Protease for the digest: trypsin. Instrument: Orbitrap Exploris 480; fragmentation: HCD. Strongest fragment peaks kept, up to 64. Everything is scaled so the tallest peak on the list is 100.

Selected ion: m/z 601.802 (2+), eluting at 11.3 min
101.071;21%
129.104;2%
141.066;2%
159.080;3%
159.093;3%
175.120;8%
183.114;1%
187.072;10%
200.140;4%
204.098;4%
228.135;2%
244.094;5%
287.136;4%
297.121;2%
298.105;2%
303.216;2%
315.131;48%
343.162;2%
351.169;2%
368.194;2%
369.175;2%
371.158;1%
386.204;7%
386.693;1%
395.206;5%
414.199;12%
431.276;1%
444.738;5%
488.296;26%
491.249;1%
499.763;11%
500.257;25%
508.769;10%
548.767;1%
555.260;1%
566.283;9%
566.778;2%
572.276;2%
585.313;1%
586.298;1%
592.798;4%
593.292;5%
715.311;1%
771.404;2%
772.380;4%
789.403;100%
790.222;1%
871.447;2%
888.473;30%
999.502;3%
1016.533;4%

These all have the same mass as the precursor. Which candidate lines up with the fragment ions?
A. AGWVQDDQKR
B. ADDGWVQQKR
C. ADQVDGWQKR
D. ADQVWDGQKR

The answer is D. Count the b and y ions that match: 5 for A, 7 for B, 13 for C and 15 for D.

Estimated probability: 99%
Explained peaks: 789.403 is y6+, 315.131 is b3+, 888.473 is y7+, 488.296 is y4+, 500.257 is y8-NH3++, 101.071 is imm. Q, 414.199 is b4+, 499.763 is y8-H2O++, 508.769 is y8++, 187.072 is b2+, 566.283 is y9++, 175.120 is y1+, 386.204 is y6-H2O++, 593.292 is parent-NH3++, 244.094 is int(DQ), 444.738 is y7++, 395.206 is y6++, 1016.533 is y8+, 200.140 is int(QV-CO), 772.380 is y6-NH3+, 592.798 is parent-H2O++, 287.136 is a3+, 999.502 is y8-NH3+, 159.093 is imm. W, 228.135 is int(QV), 343.162 is int(DQV), 297.121 is b3-H2O+, 871.447 is y7-NH3+, 303.216 is y2+, 298.105 is b3-NH3+, 386.693 is y6-NH3++, 715.311 is b6+, 431.276 is y3+, 586.298 is y5-NH3+, 585.313 is y5-H2O+